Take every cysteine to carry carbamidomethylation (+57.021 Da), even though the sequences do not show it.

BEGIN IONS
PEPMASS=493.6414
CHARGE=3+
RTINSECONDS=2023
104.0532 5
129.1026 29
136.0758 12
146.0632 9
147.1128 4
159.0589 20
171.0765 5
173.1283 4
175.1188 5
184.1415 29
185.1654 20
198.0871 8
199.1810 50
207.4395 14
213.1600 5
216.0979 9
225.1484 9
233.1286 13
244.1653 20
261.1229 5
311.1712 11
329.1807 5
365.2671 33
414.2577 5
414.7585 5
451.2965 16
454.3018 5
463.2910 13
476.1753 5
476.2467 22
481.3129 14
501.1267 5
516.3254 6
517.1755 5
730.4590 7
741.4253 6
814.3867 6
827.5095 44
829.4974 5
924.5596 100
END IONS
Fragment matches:
175.1188  y1
199.1810  a2
311.1712  internal-IQS-H2O
329.1807  internal-IQS
414.2577  y7++
516.3254  y4
730.4590  y6
827.5095  y7
924.5596  y8
Sequence: LIQSLPPTLKVNR, fairly confident, 90%
Molecular formula: C67H119N19O18 | Precursor error: +2.9 ppm | Order not fixed by the main ion series: L1-L5, T8-L9, K10-N12

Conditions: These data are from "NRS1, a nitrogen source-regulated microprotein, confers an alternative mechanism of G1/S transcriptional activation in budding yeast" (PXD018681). Organism of origin: Saccharomyces cerevisiae. Digestion protease: trypsin. The experiment used Q Exactive HF as its mass spectrometer.